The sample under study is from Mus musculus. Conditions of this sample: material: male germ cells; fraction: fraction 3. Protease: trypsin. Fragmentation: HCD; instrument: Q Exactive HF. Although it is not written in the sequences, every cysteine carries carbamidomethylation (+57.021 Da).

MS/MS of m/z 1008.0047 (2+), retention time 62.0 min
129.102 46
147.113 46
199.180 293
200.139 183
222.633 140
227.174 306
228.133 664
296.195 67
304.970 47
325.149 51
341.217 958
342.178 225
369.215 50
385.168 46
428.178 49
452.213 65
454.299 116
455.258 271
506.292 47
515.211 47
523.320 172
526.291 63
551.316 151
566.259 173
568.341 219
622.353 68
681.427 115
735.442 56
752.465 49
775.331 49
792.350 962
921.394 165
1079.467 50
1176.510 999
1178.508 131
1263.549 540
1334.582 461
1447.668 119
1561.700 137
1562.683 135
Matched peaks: y1 = 147.113, y4 = 452.213, y5 = 566.259, y7 = 792.350, y8 = 921.394, y10 = 1079.467, y11 = 1176.510, y12 = 1263.549, y13 = 1334.582, y14 = 1447.668, y15 = 1561.700, b2 = 227.174, b3 = 341.217, b4 = 454.299, b5 = 568.341, b6 = 681.427, b7 = 752.465, y1-H2O = 129.102, y7-NH3 = 775.331, b5-NH3 = 551.316, b7-NH3 = 735.442, a2 = 199.180, IN-CO internal = 200.139, IN internal = 228.133, NLN internal = 342.178, PASE internal = 385.168, PENS internal = 428.178, INLN internal = 455.258, PENSS internal = 515.211
Putative peptide: IINLNLASPASEPENSSMK
Reliability: very high, 99%
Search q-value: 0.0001 | Order not fixed by the main ion series: A10-S11, P13-E14, S16-M18